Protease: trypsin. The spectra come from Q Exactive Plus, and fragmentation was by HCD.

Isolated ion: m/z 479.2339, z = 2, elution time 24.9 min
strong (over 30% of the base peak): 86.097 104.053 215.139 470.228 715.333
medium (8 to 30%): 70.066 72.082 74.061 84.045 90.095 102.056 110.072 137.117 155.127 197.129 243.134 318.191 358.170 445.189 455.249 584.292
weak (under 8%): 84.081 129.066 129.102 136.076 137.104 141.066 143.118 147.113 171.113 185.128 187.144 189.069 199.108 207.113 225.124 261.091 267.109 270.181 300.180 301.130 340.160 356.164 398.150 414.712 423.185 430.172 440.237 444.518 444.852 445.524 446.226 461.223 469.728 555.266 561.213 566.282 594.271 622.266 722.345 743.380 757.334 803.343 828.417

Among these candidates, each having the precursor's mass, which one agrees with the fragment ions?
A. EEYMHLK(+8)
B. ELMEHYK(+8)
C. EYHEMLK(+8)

Answer: B
Matching b and y ions: 4 for A, 10 for B and 5 for C.

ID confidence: high, 99%
Assignments:
mz,ion
155.127,y1
318.191,y2
455.249,y3
584.292,y4
715.333,y5
358.170,y5^2+
828.417,y6
414.712,y6^2+
243.134,b2
803.343,b6
137.117,y1-H2O
300.180,y2-H2O
566.282,y4-H2O
225.124,b2-H2O
356.164,b3-H2O
622.266,b5-H2O
102.056,a1
215.139,a2
470.228,precursor-H2O^2+
261.091,internal-ME
267.109,internal-EH
301.130,internal-HY
398.150,internal-MEH
430.172,internal-EHY
561.213,internal-MEHY
84.045,imm E-H2O
86.097,imm L/I
104.053,imm M
110.072,imm H
136.076,imm Y